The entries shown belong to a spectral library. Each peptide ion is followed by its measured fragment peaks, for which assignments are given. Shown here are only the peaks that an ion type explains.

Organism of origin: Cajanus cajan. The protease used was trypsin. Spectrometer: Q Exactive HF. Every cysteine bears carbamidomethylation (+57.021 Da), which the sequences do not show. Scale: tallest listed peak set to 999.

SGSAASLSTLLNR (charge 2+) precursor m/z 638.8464
131.081/49 int. SA-CO
145.061/123 b2
159.076/80 int. SA
175.119/98 y1
198.088/46 int. GSA-H2O
201.123/31 int. SL
204.098/30 a3
212.103/51 int. SAA-H2O
214.082/336 b3-H2O
216.098/25 int. GSA
230.113/40 int. SAA
232.093/179 b3
272.136/63 y2-NH3
285.119/198 b4-H2O
289.162/75 y2
303.129/55 b4
346.172/27 a5
356.156/79 b5-H2O
374.167/46 b5
385.219/40 y3-NH3
402.246/107 y3
443.189/43 b6-H2O
515.329/97 y4
616.378/185 y5
685.397/16 y6-H2O
686.386/29 y6-NH3
703.410/719 y6
816.494/444 y7
885.514/84 y8-H2O
886.505/34 y8-NH3
903.526/999 y8
956.554/73 y9-H2O
974.563/583 y9
1045.599/136 y10
Posterior probability: 0.99

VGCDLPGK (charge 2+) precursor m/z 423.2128
130.086/464 y1-NH3
147.113/659 y1
157.097/139 b2
204.134/236 y2
283.177/125 y3-H2O
301.187/999 y3
414.269/56 y4
Posterior probability: 0.98

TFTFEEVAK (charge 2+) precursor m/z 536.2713
130.086/74 y1-NH3
147.113/101 y1
201.123/56 y2-NH3
218.150/110 y2
221.128/999 a2
231.113/90 b2-H2O
249.123/173 b2
259.093/72 int. EE
277.118/49 int. FE
317.218/109 y3
340.151/19 int. EEV-H2O
358.161/45 int. EEV
378.165/55 int. TFE
406.161/86 int. FEE
428.252/14 y4-H2O
446.261/75 y4
477.236/29 y8-NH3²⁺
505.229/18 int. FEEV
507.208/125 int. TFEE
575.303/100 y5
722.371/129 y6
823.419/299 y7
Posterior probability: 0.99